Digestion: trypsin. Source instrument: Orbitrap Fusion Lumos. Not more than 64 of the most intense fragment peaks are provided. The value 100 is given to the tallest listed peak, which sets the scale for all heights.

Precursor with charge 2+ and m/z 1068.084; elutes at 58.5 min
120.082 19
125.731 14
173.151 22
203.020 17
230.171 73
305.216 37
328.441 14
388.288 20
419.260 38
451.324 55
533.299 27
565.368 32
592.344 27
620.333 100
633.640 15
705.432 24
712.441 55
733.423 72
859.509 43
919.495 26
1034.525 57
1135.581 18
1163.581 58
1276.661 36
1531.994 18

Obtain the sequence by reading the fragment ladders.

Precursor neutral mass is 2134.153 Da (m/z 1068.084, charge state 2+).

y series from the C-terminal end, starting value H2O + H+ (19.018):
y1 451.324: +432.306 = K(+304.21)
y2 565.368: +114.044 = N
y3 712.441: +147.073 = F
y4 859.509: +147.068 = F
The last y ion falls 1275.65 short of MH+, which corresponds to a gap that this step does not resolve

b series | from N-terminus | start H+ (1.007):
b1 419.260: +418.253 = N with the terminal +304.21
b2 533.299: +114.039 = N
b3 620.333: +87.034 = S
b4 733.423: +113.090 = L/I
b5 919.495: +186.072 = W
b6 1034.525: +115.030 = D
b7 1163.581: +129.056 = E
b8 1276.661: +113.080 = L/I

The peptide [TMTpro]-NNSIWDELFFNK[TMTpro] is the match, with a theoretical mass of 2134.134 Da. Telling L from I takes more than these masses.

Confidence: 99%
Peaks accounted for: [(120.082, "imm. F"), (305.216, "whole tag"), (419.260, "b1"), (451.324, "y1"), (533.299, "b2"), (565.368, "y2"), (592.344, "a3"), (620.333, "b3"), (705.432, "a4"), (712.441, "y3"), (733.423, "b4"), (859.509, "y4"), (919.495, "b5"), (1034.525, "b6"), (1135.581, "a7"), (1163.581, "b7"), (1276.661, "b8")]